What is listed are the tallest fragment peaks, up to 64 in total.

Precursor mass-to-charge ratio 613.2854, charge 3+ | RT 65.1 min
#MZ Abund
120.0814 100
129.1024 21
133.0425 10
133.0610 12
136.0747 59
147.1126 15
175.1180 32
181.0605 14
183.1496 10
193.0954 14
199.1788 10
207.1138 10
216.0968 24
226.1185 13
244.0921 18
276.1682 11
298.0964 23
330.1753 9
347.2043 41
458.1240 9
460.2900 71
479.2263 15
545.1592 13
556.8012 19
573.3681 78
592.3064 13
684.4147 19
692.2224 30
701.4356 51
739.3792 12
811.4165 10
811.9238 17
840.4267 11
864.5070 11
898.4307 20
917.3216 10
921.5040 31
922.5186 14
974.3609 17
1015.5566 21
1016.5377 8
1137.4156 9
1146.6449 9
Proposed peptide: FSC[Carbamidomethyl]HC[Carbamidomethyl]PQGYQLLATR
Probability: 99%
Modifications: carbamidomethylation on C3 and carbamidomethylation on C5
Chemical formula: C79H120N24O23S2
Matched intensity: 69%
Bonds covered: 9 of 14
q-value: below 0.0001
From protein: EGF-containing fibulin-like extracellular matrix protein 2 (Efemp2, F7FBE9)
Position in protein: 265-279
Order not fixed by the main ion series: F1-C5, P6-Q7
Interpreted peaks: imm(F) at 120.0814; y5+ at 573.3681; y4+ at 460.2900; imm(Y) at 136.0747; y6+ at 701.4356; y3+ at 347.2043; y1+ at 175.1180; y8+ at 921.5040; b5+ at 692.2224; internal C[Carbamidomethyl]H at 298.0964; y6-NH3+ at 684.4147; b8+ at 974.3609; internal PQ at 226.1185; internal SC[Carbamidomethyl]HC[Carbamidomethyl] at 545.1592; y2+ at 276.1682; y7+ at 864.5070; a2+ at 207.1138; imm(C(cam)) at 133.0425; b7+ at 917.3216; y10+ at 1146.6449; b9+ at 1137.4156; y3-NH3+ at 330.1753; internal C[Carbamidomethyl]HC[Carbamidomethyl] at 458.1240

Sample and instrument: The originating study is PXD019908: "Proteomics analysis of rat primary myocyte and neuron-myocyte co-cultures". Sample from Rattus norvegicus. Proteolysis: trypsin. MS instrument: Q Exactive.